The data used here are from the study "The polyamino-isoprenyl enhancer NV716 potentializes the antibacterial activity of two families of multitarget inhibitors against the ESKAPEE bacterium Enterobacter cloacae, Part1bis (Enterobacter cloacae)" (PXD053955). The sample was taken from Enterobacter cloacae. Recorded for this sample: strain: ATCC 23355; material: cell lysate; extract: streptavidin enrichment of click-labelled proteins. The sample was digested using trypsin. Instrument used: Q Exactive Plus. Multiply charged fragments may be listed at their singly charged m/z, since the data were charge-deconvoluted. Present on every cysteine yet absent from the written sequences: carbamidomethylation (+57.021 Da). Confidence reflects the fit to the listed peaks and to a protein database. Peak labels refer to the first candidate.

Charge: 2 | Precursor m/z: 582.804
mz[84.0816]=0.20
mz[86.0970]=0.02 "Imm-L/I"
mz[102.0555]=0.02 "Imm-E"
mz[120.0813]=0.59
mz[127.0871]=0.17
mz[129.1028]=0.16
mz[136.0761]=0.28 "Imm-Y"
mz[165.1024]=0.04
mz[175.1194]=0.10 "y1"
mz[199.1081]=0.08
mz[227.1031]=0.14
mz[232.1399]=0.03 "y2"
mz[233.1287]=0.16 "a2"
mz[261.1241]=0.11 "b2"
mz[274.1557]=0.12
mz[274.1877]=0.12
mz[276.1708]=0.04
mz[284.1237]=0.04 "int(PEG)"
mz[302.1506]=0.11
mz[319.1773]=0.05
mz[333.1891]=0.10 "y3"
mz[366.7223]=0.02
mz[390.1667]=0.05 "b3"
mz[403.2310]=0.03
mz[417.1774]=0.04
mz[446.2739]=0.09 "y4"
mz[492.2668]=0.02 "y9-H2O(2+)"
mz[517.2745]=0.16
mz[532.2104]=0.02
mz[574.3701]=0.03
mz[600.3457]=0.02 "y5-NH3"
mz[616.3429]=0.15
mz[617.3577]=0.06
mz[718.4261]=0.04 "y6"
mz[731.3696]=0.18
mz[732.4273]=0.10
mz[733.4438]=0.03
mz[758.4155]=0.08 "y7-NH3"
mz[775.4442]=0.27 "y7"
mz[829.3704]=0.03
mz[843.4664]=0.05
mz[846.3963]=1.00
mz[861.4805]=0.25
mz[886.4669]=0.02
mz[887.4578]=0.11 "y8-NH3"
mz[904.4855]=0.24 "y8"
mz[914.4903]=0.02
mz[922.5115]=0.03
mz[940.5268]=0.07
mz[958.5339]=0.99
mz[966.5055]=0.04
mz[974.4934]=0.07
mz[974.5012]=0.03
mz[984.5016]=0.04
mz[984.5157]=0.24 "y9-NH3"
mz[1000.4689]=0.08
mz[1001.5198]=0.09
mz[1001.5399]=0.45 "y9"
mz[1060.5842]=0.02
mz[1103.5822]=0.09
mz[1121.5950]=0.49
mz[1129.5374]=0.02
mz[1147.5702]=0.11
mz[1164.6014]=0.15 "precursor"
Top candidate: YPEGTK[Carbamyl]LTGR (prob. 85%)
PTMs: carbamylation on K6; Calculated monoisotopic mass: 1163.5935 Da; Matched intensity: 30%; Taxon: Enterobacter cloacae